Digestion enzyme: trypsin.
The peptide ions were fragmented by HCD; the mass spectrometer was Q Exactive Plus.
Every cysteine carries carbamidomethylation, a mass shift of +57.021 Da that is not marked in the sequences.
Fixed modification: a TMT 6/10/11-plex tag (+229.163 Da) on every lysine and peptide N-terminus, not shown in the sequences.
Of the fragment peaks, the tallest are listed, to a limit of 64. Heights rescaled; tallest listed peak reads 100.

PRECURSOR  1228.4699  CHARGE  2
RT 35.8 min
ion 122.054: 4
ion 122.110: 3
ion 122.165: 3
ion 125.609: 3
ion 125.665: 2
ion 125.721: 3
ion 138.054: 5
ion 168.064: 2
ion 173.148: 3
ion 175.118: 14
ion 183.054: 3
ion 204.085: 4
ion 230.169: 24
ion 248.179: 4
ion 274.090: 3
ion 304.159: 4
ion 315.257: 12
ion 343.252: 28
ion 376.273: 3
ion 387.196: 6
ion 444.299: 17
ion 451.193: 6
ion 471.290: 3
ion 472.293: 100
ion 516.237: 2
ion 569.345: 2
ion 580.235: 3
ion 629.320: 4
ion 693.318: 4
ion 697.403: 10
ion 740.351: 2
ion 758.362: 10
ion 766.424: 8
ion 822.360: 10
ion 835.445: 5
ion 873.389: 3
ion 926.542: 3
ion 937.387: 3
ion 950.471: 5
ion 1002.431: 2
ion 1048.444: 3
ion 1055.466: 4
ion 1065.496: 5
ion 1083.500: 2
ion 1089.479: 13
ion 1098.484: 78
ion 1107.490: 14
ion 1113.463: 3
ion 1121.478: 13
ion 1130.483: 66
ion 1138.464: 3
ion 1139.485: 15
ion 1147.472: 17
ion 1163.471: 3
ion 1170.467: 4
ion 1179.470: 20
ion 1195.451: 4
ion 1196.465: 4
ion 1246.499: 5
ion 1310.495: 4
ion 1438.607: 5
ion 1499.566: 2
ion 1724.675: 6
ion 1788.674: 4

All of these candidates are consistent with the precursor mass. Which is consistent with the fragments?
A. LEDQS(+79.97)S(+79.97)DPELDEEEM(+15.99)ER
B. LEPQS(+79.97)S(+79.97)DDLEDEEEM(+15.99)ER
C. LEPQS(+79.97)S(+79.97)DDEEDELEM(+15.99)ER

C.

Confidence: very high
Peak identities: 175.118 y1+, 230.169 whole tag, 304.159 y2+, 315.257 a1+, 343.252 b1+, 387.196 y3-CH4SO+, 444.299 a2+, 451.193 y3+, 472.293 b2+, 516.237 y4-CH4SO+, 569.345 b3+, 580.235 y4+, 629.320 y5-CH4SO+, 693.318 y5+, 697.403 b4+, 758.362 y6-CH4SO+, 766.424 b5-H3PO4+, 822.360 y6+, 873.389 y7-CH4SO+, 937.387 y7+, 1002.431 y8-CH4SO+, 1048.444 b7-H3PO4+, 1163.471 b8-H3PO4+, 1179.470 precursor-H3PO4++, 1196.465 precursor-CH4SO++, 1246.499 y10-CH4SO+, 1310.495 y10+